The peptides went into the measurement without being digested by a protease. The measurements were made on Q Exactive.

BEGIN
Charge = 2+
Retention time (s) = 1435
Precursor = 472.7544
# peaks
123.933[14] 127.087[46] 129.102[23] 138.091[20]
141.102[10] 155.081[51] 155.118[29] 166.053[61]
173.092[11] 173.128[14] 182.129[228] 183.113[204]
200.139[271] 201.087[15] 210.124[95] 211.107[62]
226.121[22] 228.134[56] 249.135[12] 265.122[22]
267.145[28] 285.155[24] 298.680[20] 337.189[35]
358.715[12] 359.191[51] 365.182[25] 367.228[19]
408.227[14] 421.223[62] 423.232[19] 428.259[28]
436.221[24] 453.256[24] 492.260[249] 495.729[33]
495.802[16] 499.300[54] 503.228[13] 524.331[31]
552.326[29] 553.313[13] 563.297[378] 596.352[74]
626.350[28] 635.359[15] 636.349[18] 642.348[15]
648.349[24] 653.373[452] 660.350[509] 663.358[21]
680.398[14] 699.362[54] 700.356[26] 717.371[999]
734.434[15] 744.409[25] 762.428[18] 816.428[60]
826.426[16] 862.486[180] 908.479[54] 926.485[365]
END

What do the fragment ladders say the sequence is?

Precursor neutral mass is 943.494 Da (m/z 472.7544, charge state 2+).

From a start of water plus a proton (19.018), the y ions read from the C-terminal end:
y1 166.053: +147.035 = M(+15.99)
y2 265.122: +99.069 = V
y3 421.223: +156.101 = R
y4 492.260: +71.037 = A
y5 563.297: +71.037 = A
y6 660.350: +97.053 = P
y7 717.371: +57.021 = G
Remainder from the last y ion to MH+: 227.13 = tentatively A + R, or L/I + N, or Q + V, order unknown

From a start of one proton (1.007), the b ions read from the N-terminal end:
b2 228.134: +227.127 = tentatively A + R, or L/I + N, or Q + V, order unknown
b3 285.155: +57.021 = G

So far the sequence reads <227.127>GPAARVM[Oxidation], with masses in place of the unread parts.

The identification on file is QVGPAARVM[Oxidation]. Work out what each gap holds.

Gap 227.127 -> QV (227.127)
Its calculated mass is 943.491 Da, and the precursor gives 943.494.

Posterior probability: 99%
Annotation: 127.087 [int GP-CO]; 155.081 [int GP]; 166.053 [y(1)]; 200.139 [a(2)]; 210.124 [b(2)-H2O]; 211.107 [b(2)-NH3]; 226.121 [int GPA]; 228.134 [b(2)]; 265.122 [y(2)]; 267.145 [b(3)-H2O]; 285.155 [b(3)]; 359.191 [y(7) 2+]; 365.182 [b(4)-NH3]; 421.223 [y(3)]; 428.259 [y(4)-CH4SO]; 436.221 [b(5)-NH3]; 492.260 [y(4)]; 499.300 [y(5)-CH4SO]; 563.297 [y(5)]; 596.352 [y(6)-CH4SO]; 653.373 [y(7)-CH4SO]; 660.350 [y(6)]; 663.358 [b(7)-NH3]; 717.371 [y(7)]; 762.428 [b(8)-NH3]